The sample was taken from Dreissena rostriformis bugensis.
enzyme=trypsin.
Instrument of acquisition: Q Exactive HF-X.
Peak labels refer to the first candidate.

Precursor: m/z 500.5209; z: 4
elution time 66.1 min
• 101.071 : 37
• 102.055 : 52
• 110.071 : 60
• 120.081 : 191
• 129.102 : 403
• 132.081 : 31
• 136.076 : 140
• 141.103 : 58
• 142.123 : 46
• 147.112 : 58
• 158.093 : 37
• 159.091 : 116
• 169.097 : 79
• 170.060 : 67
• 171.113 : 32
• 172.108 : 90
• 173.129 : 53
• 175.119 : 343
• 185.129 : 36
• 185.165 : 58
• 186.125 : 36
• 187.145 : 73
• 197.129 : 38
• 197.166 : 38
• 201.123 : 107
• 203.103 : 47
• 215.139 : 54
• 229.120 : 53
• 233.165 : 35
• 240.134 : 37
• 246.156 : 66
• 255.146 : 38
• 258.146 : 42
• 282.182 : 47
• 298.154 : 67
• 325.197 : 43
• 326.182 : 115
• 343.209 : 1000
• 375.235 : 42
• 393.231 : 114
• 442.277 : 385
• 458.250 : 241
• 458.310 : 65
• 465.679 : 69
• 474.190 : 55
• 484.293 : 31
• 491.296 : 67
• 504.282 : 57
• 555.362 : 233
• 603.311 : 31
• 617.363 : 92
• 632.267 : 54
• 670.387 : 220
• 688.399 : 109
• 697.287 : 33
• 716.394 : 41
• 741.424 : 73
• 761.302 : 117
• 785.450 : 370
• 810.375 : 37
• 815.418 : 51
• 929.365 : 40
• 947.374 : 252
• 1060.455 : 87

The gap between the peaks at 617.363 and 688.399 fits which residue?
It works out to 71.036, which fits alanine (A) (residue mass 71.037).

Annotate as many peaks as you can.
immonium Q 101.071, immonium E 102.055, immonium H 110.071, immonium Y 136.076, y(1)-NH3 158.093, y(1) 175.119, a(2) 187.145, b(2)-H2O 197.129, b(2) 215.139, int. PAL 282.182, y(3) 375.235, y(7) 2+ 393.231, y(4) 504.282, y(5) 617.363, y(6)-H2O 670.387, y(6) 688.399, y(7) 785.450, b(7) 810.375

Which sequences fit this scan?
#1 LTESNHQLYKPALESLR (confidence 99%)
Another precursor seems to contribute: WKDSDEADLVPAR, 3+, precursor 501.25. Ions: y(2) 246.156, y(3) 343.209, y(4) 442.277, y(5) 555.362, b(5) 632.267, y(7) 741.424, b(8) 947.374, b(9) 1060.455